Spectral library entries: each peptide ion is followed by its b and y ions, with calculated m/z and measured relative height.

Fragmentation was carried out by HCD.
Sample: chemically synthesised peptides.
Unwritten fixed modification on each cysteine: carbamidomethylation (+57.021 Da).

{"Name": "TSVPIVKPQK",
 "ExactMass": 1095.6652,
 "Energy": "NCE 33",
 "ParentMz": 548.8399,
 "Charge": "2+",
 "mz": [147.1128, 189.0870, 275.1714, 288.1554, 356.7394, 372.2242, 405.2658, 454.8000, 500.3191, 599.3875, 712.4716, 809.5244, 908.5928],
 "int": [112, 287, 22, 21, 9, 458, 868, 53, 155, 303, 159, 999, 34],
 "ion": ["y1", "b2", "y2", "b3", "y6++", "y3", "y7++", "y8++", "y4", "y5", "y6", "y7", "y8"]}

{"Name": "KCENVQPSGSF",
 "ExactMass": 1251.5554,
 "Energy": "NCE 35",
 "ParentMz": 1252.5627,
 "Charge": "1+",
 "mz": [289.1329, 310.1397, 418.1755, 494.2245, 532.2184, 622.2831, 631.2868, 759.3454, 856.3982, 943.4302, 1000.4517, 1087.4836],
 "int": [124, 44, 183, 643, 177, 172, 596, 999, 79, 74, 58, 49],
 "ion": ["b2", "y3", "b3", "y5", "b4", "y6", "b5", "b6", "b7", "b8", "b9", "b10"]}

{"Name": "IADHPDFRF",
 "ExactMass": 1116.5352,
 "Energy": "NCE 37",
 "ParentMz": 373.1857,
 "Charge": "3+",
 "mz": [166.0863, 322.1874, 341.1714, 409.7008, 437.2143, 469.2558, 534.2671, 584.2827, 681.3355],
 "int": [98, 526, 54, 22, 40, 999, 295, 99, 473],
 "ion": ["y1", "y2", "y5++", "y6++", "b4", "y3", "b5", "y4", "y5"]}

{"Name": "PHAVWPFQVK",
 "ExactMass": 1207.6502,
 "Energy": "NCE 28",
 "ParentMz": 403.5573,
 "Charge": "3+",
 "mz": [147.1128, 235.1190, 246.1812, 296.1555, 306.1561, 309.6841, 344.6819, 374.2398, 405.2245, 418.2161, 521.3082, 591.3038, 618.3610, 804.4403],
 "int": [56, 494, 99, 164, 369, 569, 26, 117, 667, 10, 399, 178, 999, 19],
 "ion": ["y1", "b2", "y2", "b5++", "b3", "y5++", "b6++", "y3", "b4", "b7++", "y4", "b5", "y5", "y6"]}

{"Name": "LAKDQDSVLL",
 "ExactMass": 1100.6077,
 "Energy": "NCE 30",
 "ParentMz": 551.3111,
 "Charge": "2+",
 "mz": [132.1019, 185.1284, 245.1860, 379.6876, 429.2218, 556.3090, 671.3359, 758.3679, 857.4363, 917.4938, 970.5204, 988.5309],
 "int": [321, 48, 762, 57, 77, 63, 142, 275, 999, 56, 145, 65],
 "ion": ["y1", "b2", "y2", "b7++", "b8++", "b5", "b6", "b7", "b8", "y8", "b9", "y9"]}

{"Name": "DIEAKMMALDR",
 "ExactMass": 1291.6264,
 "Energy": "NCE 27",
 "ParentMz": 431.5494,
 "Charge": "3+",
 "mz": [175.1190, 229.1183, 290.1459, 358.1609, 368.6777, 403.2299, 429.1980, 432.7251, 468.2437, 474.2671, 532.7650, 557.2930, 605.3076, 688.3334, 736.3480, 819.3739, 864.4430, 890.4110],
 "int": [366, 373, 195, 64, 13, 420, 58, 469, 371, 835, 934, 54, 910, 93, 999, 16, 112, 22],
 "ion": ["y1", "b2", "y2", "b3", "y6++", "y3", "b4", "y7++", "y8++", "y4", "y9++", "b5", "y5", "b6", "y6", "b7", "y7", "b8"]}

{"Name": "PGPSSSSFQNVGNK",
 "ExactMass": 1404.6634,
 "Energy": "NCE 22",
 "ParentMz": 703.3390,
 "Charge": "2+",
 "mz": [147.1128, 155.0815, 261.1557, 318.1772, 339.1663, 417.2456, 426.1983, 531.2885, 600.2624, 626.3018, 654.8126, 659.3471, 806.4155, 875.3893, 893.4476, 980.4796, 989.4323, 1067.5116, 1088.5007, 1251.5964, 1259.5651, 1308.6179],
 "int": [74, 87, 59, 278, 75, 58, 67, 71, 78, 999, 360, 107, 92, 67, 126, 179, 36, 122, 165, 45, 44, 40],
 "ion": ["y1", "b2", "y2", "y3", "b4", "y4", "b5", "y5", "b7", "y12++", "y13++", "y6", "y7", "b9", "y8", "y9", "b10", "y10", "b11", "y12", "b13", "y13"]}

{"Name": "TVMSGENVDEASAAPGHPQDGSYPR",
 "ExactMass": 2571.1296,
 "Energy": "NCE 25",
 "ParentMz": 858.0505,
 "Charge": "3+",
 "mz": [175.1190, 201.1234, 272.1717, 332.1638, 419.1959, 435.2350, 460.2170, 476.2173, 528.7465, 557.2573, 579.2885, 605.2599, 605.7836, 641.3022, 676.8207, 694.3155, 719.3029, 720.3367, 755.8553, 818.3713, 820.3766, 827.3623, 877.8901, 919.4268, 927.4243, 933.3982, 984.4457, 1048.9670, 1077.4778, 1113.5072, 1120.9938, 1186.5140, 1210.5599, 1281.5970, 1352.6342, 1439.6663],
 "int": [17, 791, 42, 151, 89, 15, 21, 27, 33, 17, 121, 51, 549, 168, 128, 29, 45, 314, 325, 120, 234, 33, 999, 353, 284, 39, 442, 168, 439, 36, 805, 824, 322, 63, 31, 30],
 "ion": ["y1", "b2", "y2", "b3", "b4", "y3", "y8++", "b5", "y9++", "y10++", "y5", "b6", "y11++", "y12++", "y13++", "y6", "b7", "y14++", "y15++", "b8", "y16++", "b17++", "y17++", "y8", "y18++", "b9", "y19++", "y20++", "y21++", "y10", "y22++", "y23++", "y11", "y12", "y13", "y14"]}

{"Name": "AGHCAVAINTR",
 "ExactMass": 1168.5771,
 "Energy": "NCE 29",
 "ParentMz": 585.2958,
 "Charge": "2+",
 "mz": [175.1190, 266.1248, 390.2096, 426.1554, 497.1925, 503.2936, 521.2665, 549.7773, 574.3307, 596.2609, 667.2980, 673.3992, 744.4363, 780.3821, 894.4250, 904.4669],
 "int": [202, 400, 114, 170, 138, 120, 999, 157, 444, 202, 52, 257, 491, 39, 106, 811],
 "ion": ["y1", "b3", "y3", "b4", "b5", "y4", "y9++", "y10++", "y5", "b6", "b7", "y6", "y7", "b8", "b9", "y8"]}

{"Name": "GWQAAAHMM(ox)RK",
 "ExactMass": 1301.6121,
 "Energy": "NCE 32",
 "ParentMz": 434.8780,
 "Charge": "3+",
 "mz": [147.1128, 244.1080, 291.1485, 303.2139, 359.6780, 372.1666, 395.1966, 430.7151, 443.2037, 450.2493, 466.2337, 514.2408, 530.2629, 581.2898, 718.3487, 789.3858, 860.4229, 931.4601],
 "int": [61, 999, 8, 69, 419, 67, 312, 352, 13, 107, 807, 36, 380, 394, 257, 147, 141, 32],
 "ion": ["y1", "b2", "y4++", "y2", "y5++", "b3", "y6++", "y7++", "b4", "y3", "y8++", "b5", "y9++", "y4", "y5", "y6", "y7", "y8"]}

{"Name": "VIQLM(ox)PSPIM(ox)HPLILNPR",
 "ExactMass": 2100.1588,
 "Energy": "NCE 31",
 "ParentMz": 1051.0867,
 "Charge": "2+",
 "mz": [175.1190, 213.1598, 272.1717, 341.2183, 454.3024, 499.2987, 750.9214, 822.5196, 824.4391, 959.5785, 1316.7507, 1500.8356],
 "int": [245, 230, 245, 928, 465, 279, 514, 541, 136, 325, 300, 999],
 "ion": ["y1", "b2", "y2", "b3", "b4", "y4", "y13++", "y7", "y14++", "y8", "y11", "y13"]}